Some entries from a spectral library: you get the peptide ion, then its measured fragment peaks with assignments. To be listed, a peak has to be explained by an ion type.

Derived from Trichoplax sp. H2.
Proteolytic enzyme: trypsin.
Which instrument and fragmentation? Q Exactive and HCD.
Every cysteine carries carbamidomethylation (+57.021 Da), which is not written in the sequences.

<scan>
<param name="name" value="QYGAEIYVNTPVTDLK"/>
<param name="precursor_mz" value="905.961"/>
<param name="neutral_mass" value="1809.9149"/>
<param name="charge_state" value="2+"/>
<peak_mz>532.205 403.160 672.395 1149.616 264.134 292.128 986.552 887.482 896.959 332.124 258.108 260.196 136.075 275.103 476.272 1519.803 201.086 413.203 531.218 129.102 773.442 147.112 1262.695 645.282 662.311 274.115 129.065 130.086 197.128 1391.727 870.447 420.188 421.171 375.221 349.151 201.123 216.096 315.164 402.172</peak_mz>
<height>100 91 84 83 82 67 65 62 61 55 54 44 42 39 37 36 25 24 22 21 21 20 18 17 17 17 16 14 14 14 13 13 13 12 11 11 11 9 9</height>
<assignment>"b5-17" "b4-17" "y6" "y10" "a2" "b2" "y9" "y8" "precursor-18^2" "b3-17" "internal GAE" "y2" "imm(Y)" "b2-17" "y4" "y14" "internal AE" "internal PVTD" "b5-18" "y1-18" "y7" "y1" "y11" "b6-17" "b6" "b2-18" "internal GA" "y1-17" "internal PV" "y12" "y8-17" "b4" "internal YGAE" "y3" "b3" "internal VT" "internal NT" "internal VNT" "b4-18"</assignment>
</scan>
Estimated probability: 99%